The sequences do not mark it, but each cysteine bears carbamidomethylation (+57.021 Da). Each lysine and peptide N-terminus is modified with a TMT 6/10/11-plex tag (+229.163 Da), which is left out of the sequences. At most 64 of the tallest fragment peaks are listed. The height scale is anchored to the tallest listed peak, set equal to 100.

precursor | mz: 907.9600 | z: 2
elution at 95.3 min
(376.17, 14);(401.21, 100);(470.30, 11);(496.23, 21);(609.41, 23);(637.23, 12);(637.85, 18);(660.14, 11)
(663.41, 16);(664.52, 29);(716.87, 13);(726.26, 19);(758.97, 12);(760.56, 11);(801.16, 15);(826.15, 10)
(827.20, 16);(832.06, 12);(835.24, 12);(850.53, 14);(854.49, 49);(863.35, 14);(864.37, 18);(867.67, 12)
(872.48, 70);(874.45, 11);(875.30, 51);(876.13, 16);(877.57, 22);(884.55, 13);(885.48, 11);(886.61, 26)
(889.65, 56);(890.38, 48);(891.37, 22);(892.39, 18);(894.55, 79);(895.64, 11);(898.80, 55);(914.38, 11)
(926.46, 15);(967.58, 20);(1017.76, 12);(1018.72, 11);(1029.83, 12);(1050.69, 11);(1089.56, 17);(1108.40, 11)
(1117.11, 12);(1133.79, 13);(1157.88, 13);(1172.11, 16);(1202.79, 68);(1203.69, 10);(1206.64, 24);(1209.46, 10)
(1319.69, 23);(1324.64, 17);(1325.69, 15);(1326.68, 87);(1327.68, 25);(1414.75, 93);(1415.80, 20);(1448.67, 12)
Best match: HELSTEYIPDPER
Match confidence: 99%
Could also be: none in contention
PTMs: only the fixed ones; Chemical formula: C77[13C]4H124N19[15N]O27; Calculated mass: 1813.9049 Da; Share of listed intensity explained: 40%; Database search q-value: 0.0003; Protein's organism: Homo sapiens; Precursor neutral mass: 1813.905 Da; Stretches of unproven order: S4-E6, P9-D10, P11-R13
What each peak is: y3 = 401.21; b2 = 496.23; b3 = 609.41; y6 = 726.26; y7-NH3 = 872.48; y7 = 889.65; parent-H2O++ = 898.80; b6 = 926.46; b7 = 1089.56; b8 = 1202.79; b8 isotope = 1203.69; y10 = 1206.64; y11 = 1319.69; b10 = 1414.75; b10 isotope = 1415.80; y12 = 1448.67

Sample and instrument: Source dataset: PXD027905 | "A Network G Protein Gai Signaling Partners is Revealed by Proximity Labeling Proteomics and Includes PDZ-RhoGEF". This one is from Homo sapiens. Protein digestion was performed with trypsin. MS instrument: Orbitrap Fusion | fragmentation: CID. Low-resolution MS/MS; allow 0.5 m/z on fragment masses.